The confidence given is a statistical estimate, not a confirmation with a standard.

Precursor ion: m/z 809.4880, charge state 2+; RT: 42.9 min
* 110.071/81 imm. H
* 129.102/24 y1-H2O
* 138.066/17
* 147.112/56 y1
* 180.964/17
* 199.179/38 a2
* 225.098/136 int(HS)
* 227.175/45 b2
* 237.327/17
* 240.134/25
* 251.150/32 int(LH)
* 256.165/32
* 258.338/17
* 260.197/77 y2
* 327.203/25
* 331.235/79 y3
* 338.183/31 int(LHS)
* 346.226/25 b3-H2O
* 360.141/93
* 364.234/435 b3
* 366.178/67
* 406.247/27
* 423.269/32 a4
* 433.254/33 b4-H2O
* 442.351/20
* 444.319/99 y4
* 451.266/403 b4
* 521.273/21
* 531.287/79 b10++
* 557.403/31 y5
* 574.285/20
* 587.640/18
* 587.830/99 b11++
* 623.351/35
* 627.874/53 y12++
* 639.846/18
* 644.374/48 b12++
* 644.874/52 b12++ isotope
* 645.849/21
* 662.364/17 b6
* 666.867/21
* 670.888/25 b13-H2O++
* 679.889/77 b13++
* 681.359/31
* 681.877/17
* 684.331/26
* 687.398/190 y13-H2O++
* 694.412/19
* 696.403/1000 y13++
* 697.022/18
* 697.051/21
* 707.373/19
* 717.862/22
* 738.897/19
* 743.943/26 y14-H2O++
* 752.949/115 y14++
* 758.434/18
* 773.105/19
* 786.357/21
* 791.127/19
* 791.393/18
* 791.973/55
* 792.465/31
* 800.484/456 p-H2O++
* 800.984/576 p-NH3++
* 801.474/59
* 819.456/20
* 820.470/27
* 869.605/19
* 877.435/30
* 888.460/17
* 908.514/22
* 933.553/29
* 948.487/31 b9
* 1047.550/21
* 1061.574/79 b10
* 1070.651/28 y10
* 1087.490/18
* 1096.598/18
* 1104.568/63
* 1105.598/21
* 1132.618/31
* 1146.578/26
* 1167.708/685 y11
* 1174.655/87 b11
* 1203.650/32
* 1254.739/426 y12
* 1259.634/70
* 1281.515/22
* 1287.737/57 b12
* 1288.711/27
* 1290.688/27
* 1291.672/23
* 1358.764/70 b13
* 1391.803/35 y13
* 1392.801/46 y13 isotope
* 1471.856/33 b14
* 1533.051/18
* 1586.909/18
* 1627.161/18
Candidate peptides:
1) ILHSPNSQALILALK (0.99)
Mods: none | Chemical formula: C74H128N20O20 | Calculated mass: 1616.9614 Da | Share of listed intensity explained: 79% | Cleavages seen: 12 of 14 | Order not shown by the fragments: S7-A9

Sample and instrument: Which fragmentation method? HCD. Sample: chemically synthesised peptides.